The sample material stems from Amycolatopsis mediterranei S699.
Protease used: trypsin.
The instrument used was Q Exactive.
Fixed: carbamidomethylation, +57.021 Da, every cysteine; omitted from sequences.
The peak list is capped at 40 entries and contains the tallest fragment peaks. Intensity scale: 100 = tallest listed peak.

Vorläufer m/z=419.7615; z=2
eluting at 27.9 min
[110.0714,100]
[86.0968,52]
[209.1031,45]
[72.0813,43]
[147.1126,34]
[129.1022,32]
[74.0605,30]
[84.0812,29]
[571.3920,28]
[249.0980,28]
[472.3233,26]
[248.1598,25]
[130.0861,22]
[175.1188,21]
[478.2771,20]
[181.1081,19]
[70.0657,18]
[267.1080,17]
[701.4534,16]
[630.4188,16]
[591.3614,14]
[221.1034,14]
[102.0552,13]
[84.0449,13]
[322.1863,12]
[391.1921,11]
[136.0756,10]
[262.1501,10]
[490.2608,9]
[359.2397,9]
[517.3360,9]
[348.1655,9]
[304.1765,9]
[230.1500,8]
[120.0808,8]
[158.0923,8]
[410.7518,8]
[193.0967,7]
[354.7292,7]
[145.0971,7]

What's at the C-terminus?
Lysine (K).

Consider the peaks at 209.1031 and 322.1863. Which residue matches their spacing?
The residue mass of leucine or isoleucine (L/I) is 113.0841, which matches the gap of 113.0832.

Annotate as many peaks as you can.
147.1126 -> y1, 248.1598 -> y2, 517.3360 -> y5, 630.4188 -> y6, 701.4534 -> y7, 209.1031 -> b2, 322.1863 -> b3, 478.2771 -> b5, 591.3614 -> b6, 129.1022 -> y1-H2O, 130.0861 -> y1-NH3, 230.1500 -> y2-H2O, 304.1765 -> b3-H2O, 181.1081 -> a2, 410.7518 -> precursor-H2O++, 72.0813 -> immonium V, 74.0605 -> immonium T, 84.0812 -> immonium K-NH3, 86.0968 -> immonium L/I, 110.0714 -> immonium H

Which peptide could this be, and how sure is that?
HALVGLTK [99%]

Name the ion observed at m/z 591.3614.
Peak at m/z 591.3614, assigned b6: the first 6 residues (HALVGL), charge 1+.

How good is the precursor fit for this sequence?
The m/z calculates to 419.7609, so the error is +1.4 ppm.